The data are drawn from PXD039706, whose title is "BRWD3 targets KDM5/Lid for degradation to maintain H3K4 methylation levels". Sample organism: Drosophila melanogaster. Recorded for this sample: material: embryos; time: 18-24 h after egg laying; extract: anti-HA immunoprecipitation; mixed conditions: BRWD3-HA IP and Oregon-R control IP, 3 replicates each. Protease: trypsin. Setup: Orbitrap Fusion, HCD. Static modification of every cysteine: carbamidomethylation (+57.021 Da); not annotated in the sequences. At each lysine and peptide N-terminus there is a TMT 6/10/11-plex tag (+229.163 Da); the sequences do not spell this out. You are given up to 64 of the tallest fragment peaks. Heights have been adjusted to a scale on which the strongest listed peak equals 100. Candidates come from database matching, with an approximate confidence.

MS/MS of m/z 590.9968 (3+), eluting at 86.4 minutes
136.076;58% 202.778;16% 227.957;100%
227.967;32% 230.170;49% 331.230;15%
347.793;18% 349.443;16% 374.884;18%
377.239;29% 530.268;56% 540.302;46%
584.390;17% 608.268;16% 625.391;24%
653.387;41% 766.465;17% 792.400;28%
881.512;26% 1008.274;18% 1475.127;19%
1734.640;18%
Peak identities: y5 = 530.268, y7 = 792.400, b1 = 377.239, b2 = 540.302, b3 = 653.387, b4 = 766.465, a3 = 625.391, imm. Y = 136.076, tag ion = 230.170
Top candidate: FYLINVYVPNSGR
Confidence in the match: confident
Modified residues: only the fixed ones
Chemical formula: C81[13C]4H128N19[15N]O21
Theoretical neutral mass: 1769.9667 Da
Precursor mass error: +1.0 ppm
Explained intensity: 52%
Backbone bonds with an ion: 6 of 12
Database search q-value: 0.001
Protein match: Recombination repair protein 1 (Rrp1, P27864)
Protein positions: 527-539